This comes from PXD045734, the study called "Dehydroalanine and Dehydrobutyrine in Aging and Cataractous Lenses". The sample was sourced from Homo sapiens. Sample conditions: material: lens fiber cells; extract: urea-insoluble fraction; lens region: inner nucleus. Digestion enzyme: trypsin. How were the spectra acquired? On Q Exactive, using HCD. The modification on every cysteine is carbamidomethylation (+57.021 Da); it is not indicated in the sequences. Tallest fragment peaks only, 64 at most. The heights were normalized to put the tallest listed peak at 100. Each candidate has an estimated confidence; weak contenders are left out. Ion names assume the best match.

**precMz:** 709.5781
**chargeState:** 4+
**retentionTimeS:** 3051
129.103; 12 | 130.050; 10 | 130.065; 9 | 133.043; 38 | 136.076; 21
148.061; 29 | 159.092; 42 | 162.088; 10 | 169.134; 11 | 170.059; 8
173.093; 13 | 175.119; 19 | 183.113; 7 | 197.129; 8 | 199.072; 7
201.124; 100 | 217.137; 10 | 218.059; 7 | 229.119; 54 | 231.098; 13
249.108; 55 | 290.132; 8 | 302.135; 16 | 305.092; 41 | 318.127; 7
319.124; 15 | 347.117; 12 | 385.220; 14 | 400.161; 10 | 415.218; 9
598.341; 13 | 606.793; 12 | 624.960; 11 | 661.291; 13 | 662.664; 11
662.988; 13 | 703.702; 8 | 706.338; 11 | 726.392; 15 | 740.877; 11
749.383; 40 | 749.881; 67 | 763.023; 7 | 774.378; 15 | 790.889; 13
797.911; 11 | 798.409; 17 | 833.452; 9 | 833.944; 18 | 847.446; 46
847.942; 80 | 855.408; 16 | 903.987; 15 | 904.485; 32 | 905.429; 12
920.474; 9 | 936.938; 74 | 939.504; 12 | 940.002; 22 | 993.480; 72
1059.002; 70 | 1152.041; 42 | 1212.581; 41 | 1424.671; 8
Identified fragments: 175.119: y1 +R | 598.341: y4 +YFL | 726.392: y5 +Q | 920.474: y7 +GH | 1212.581: y9 +YQ[Deamidated] | 606.793: y9^2 | 1424.671: y11 +PN[Deamidated] | 790.889: y12^2 +R | 855.408: y13^2 +E | 936.938: y14^2 +Y | 624.960: y14^3 | 993.480: y15^2 +I | 662.664: y15^3 | 1059.002: y16^2 +M | 706.338: y16^3 | 1152.041: y17^2 +W | 229.119: b2 +VE | 201.124: a2 | 218.059: internal GC | 290.132: internal WM-28 | 305.092: internal SGC | 318.127: internal WM | 319.124: internal CW-28 | 347.117: internal CW | 133.043: Imm-C(cam) | 136.076: Imm-Y | 159.092: Imm-W
Leading candidate: VESGCWMIYERPN[Deamidated]YQ[Deamidated]GHQYFLR (secure, 98%)
Molecular formula: C128H179N33O37S2; Theoretical neutral mass: 2834.2581 Da; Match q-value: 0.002; Observed mass: 2834.283 Da; Residues the ladder does not order: V1-E2, S3-C5, P12-N13, Y14-Q15, G16-H17, Y19-L21